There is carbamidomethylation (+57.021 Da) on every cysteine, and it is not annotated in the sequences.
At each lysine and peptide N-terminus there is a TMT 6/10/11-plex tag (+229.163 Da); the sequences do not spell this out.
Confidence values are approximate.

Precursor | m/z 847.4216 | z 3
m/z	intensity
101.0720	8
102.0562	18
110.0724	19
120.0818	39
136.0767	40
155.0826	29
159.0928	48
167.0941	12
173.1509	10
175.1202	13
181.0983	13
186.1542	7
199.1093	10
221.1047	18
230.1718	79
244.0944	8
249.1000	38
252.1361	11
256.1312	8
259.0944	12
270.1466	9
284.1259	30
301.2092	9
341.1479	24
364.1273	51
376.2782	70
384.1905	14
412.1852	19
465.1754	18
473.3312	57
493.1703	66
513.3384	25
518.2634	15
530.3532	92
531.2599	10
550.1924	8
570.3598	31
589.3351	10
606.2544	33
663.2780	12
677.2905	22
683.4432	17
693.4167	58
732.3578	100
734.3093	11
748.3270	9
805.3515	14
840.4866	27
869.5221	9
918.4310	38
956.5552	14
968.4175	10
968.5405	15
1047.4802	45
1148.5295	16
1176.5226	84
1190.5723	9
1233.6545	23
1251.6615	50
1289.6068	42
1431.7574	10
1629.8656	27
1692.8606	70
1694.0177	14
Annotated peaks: imm E 102.0562 | imm F 120.0818 | imm Y 136.0767 | PG internal 155.0826 | imm W 159.0928 | tag ion 230.1718 | GEG internal 244.0944 | EE internal 259.0944 | PGE internal 284.1259 | b1 301.2092 | PGEG internal 341.1479 | y1 376.2782 | PGEGA internal 412.1852 | y2 473.3312 | b3 518.2634 | y3 530.3532 | y4 693.4167 | b5 732.3578 | y5 840.4866 | b6 918.4310 | y7 968.5405 | b7 1047.4802 | a8 1148.5295 | b8 1176.5226 | y10-H2O 1233.6545 | y10 1251.6615 | b9 1289.6068
Putative peptide: ACGVDWEELPGEGAFYGPK [secure]
Intensity explained: 61%
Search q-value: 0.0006

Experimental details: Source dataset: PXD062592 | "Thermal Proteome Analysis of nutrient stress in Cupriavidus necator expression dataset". This sample is of Cupriavidus necator H16 origin. Conditions of this sample: strain: H16; material: cells. Digestion: trypsin. The instrument in this experiment was Q Exactive. These are deconvoluted peaks, so an ion of higher charge, the precursor included, can appear at its 1+ m/z.